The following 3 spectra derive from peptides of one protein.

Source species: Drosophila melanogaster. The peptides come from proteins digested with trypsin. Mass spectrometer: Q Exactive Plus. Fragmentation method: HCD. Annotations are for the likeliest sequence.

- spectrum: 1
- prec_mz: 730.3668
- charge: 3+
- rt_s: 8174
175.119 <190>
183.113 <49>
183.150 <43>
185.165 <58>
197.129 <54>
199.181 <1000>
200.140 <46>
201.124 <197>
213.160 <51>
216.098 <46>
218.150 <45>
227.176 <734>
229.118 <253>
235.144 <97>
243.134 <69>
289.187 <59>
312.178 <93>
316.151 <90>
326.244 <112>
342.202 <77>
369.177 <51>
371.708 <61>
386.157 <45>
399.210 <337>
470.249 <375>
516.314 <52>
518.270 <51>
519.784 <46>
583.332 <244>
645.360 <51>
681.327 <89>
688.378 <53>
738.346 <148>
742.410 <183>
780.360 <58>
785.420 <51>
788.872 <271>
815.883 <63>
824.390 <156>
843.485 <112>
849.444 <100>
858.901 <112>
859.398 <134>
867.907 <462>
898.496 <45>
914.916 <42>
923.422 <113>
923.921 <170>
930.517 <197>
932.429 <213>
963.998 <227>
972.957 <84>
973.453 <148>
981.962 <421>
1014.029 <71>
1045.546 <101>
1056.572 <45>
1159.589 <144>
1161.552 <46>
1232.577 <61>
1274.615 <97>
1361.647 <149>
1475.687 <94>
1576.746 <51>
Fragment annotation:
- y(1), 175.119
- internal SI-H2O, 183.113
- internal IV-CO, 185.165
- a(2), 199.181
- internal SI, 201.124
- internal IV, 213.160
- internal TN, 216.098
- b(2), 227.176
- internal VE, 229.118
- y(2), 312.178
- internal VES, 316.151
- b(3), 326.244
- internal IVE, 342.202
- y(3), 399.210
- y(4), 470.249
- y(5), 583.332
- y(12)++, 681.327
- y(13)++, 738.346
- y(14)-NH3++, 780.360
- y(14)++, 788.872
- y(15)-NH3++, 815.883
- y(15)++, 824.390
- y(7), 843.485
- y(16)-H2O++, 858.901
- y(16)-NH3++, 859.398
- y(16)++, 867.907
- y(17)-H2O++, 923.422
- y(17)-NH3++, 923.921
- y(8), 930.517
- y(17)++, 932.429
- y(18)-H2O++, 972.957
- y(18)-NH3++, 973.453
- y(18)++, 981.962
- y(9), 1045.546
- y(10), 1159.589
- y(11), 1274.615
- y(12), 1361.647
- y(13), 1475.687
- y(14), 1576.746
What it could be:
1) LIVESATNSDNDSIFLASHR: 0.99

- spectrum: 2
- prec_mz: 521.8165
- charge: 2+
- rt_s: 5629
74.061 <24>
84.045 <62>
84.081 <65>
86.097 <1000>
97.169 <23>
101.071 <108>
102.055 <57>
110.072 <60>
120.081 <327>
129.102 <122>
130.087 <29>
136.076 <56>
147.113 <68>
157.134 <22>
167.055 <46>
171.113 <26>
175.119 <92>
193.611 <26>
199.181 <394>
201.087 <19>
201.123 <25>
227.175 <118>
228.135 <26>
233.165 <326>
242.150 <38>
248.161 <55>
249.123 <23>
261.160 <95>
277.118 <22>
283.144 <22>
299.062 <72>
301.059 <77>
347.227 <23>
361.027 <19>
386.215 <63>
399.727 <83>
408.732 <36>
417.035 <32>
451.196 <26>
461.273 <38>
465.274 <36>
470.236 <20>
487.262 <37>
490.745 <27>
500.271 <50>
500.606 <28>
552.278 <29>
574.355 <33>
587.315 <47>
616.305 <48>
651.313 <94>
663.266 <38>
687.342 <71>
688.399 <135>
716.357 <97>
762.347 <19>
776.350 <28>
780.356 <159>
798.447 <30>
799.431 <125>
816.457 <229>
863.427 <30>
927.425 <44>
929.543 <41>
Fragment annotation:
- Imm-T, 74.061
- Imm-Q-NH3, 84.045
- Imm-K-NH3, 84.081
- Imm-L/I, 86.097
- Imm-Q, 101.071
- y(1)-H2O, 129.102
- y(1)-NH3, 130.087
- y(1), 147.113
- a(2), 199.181
- internal VT, 201.123
- b(2), 227.175
- internal NL, 228.135
- internal LQ, 242.150
- y(2), 248.161
- y(3), 347.227
- y(7)-H2O++, 399.727
- y(7)++, 408.732
- y(4), 461.273
- y(8)++, 465.274
- internal QNLN, 470.236
- y(5), 574.355
- y(6), 688.399
- y(7)-H2O, 798.447
- y(7)-NH3, 799.431
- y(7), 816.457
- y(8), 929.543
What it could be:
1) LLQNLNVTK: 0.99
Likely also present: LFESIM(+15.99)ER, 2+, precursor 520.76. Ions: y(1) 175.119, b(2) 261.160, y(3) 451.196, y(5) 651.313, y(6) 780.356, y(7) 927.425

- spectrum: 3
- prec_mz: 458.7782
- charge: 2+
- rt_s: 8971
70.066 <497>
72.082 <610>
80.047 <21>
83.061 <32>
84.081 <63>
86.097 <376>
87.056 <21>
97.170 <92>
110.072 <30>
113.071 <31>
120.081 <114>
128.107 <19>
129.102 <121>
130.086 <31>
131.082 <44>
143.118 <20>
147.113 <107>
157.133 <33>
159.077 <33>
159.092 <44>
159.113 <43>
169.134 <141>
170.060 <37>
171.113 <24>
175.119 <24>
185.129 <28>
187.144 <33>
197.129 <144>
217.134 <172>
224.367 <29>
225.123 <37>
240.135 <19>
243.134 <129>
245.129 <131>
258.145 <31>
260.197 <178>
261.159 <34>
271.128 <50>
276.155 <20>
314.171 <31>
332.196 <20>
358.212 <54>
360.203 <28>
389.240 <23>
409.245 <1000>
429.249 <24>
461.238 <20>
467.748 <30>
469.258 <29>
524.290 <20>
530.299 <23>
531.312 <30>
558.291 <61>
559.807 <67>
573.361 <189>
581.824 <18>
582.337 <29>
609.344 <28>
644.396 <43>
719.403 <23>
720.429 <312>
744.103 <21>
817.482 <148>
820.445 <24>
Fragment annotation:
- Imm-P, 70.066
- Imm-V, 72.082
- Imm-K-NH3, 84.081
- Imm-L/I, 86.097
- Imm-F, 120.081
- y(1)-H2O, 129.102
- y(1)-NH3, 130.086
- y(1), 147.113
- internal LA-CO, 157.133
- a(2), 169.134
- internal LA, 185.129
- b(2), 197.129
- internal PF-CO, 217.134
- internal EL-H2O, 225.123
- internal EL, 243.134
- internal PF, 245.129
- y(2), 260.197
- internal FL, 261.159
- internal LAE, 314.171
- internal FLA, 332.196
- internal PFL, 358.212
- y(3), 389.240
- y(7)++, 409.245
- internal PFLA, 429.249
- internal FLAE, 461.238
- internal PFLAE, 558.291
- y(5), 573.361
- y(6), 720.429
- y(7), 817.482
What it could be:
1) VPFLAELK: 0.99
Likely also present: ASVALNTHLFFR, 3+, precursor 459.25. Ions: b(2) 159.077, y(1) 175.119, b(3) 258.145, y(3) 469.258, y(4) 582.337, y(5) 719.403, y(6) 820.445

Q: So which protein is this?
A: HEAT repeat-containing protein 1 homolog (Heatr1, Q9VM75).